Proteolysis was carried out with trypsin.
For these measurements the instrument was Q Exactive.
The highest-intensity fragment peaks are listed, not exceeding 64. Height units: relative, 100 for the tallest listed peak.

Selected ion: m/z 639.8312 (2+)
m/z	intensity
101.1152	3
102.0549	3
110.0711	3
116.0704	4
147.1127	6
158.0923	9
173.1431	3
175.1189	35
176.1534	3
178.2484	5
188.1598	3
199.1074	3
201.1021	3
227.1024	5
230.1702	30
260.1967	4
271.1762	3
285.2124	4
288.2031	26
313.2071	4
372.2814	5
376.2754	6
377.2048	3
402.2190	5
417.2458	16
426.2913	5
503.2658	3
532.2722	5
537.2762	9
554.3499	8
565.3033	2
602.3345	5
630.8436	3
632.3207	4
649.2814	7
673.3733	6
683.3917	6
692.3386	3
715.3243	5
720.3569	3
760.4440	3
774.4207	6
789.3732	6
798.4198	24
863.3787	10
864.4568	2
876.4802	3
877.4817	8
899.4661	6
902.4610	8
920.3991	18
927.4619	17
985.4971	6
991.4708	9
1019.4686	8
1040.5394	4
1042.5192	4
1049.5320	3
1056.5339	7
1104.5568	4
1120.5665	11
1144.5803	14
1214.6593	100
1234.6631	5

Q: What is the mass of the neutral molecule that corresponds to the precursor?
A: The neutral mass is 1277.648 Da, from (m/z − 1.00728) × 2.

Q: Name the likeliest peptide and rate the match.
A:
1. (+229.16)-M(+15.99)LQEDELR | near certain

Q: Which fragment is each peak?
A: 102.0549 (imm E); 158.0923 (y1-NH3); 175.1189 (y1); 230.1702 (cleaved tag); 271.1762 (y2-NH3); 288.2031 (y2); 377.2048 (b1); 417.2458 (y3); 426.2913 (b2-CH4SO); 532.2722 (y4); 554.3499 (b3-CH4SO); 683.3917 (b4-CH4SO); 789.3732 (y6); 798.4198 (b5-CH4SO); 902.4610 (y7); 927.4619 (b6-CH4SO); 1040.5394 (b7-CH4SO)

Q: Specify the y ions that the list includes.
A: y1, y2, y3, y4, y6 and y7.

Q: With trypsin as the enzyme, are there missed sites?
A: The peptide contains none.